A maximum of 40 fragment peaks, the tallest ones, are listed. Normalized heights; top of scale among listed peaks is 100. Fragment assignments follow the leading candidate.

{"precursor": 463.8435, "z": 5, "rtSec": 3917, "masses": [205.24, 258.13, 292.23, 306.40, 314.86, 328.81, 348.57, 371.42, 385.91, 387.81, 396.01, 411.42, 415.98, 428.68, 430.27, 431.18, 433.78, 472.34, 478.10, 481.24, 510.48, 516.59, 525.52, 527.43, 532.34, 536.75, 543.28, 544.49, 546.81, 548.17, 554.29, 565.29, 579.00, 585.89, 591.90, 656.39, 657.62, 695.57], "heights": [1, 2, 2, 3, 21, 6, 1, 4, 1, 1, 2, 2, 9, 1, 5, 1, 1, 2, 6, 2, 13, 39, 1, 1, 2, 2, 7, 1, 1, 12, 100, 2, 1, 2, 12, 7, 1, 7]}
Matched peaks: 481.24: y9^2, 516.59: y14^3, 554.29: y15^3 +I, 591.90: y16^3 +L, 430.27: b4, 543.28: b5 +L, 656.39: b6 +L, 328.81: b6^2, 258.13: y2-H2O, 510.48: y14-H2O^3, 548.17: y15-H2O^3, 431.18: b4+i
Best match: GDKELLIDNEKVTSGHTTTTR
Reliability: 90%
PTMs: none
Elemental formula: C96H163N29O37
Precursor mass error: +2.0 ppm
Explained intensity: 72%
Backbone bonds with an ion: 5 of 20
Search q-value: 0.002
Observed mass: 2314.181 Da

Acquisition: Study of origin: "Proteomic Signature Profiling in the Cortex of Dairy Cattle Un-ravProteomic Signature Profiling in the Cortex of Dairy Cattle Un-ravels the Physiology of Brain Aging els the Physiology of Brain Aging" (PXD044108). Source species: Bos taurus. The enzyme used for digestion was trypsin. For these measurements the instrument was LTQ Orbitrap and fragmentation was done by CID. MS2 resolution: low (0.5 m/z tolerance).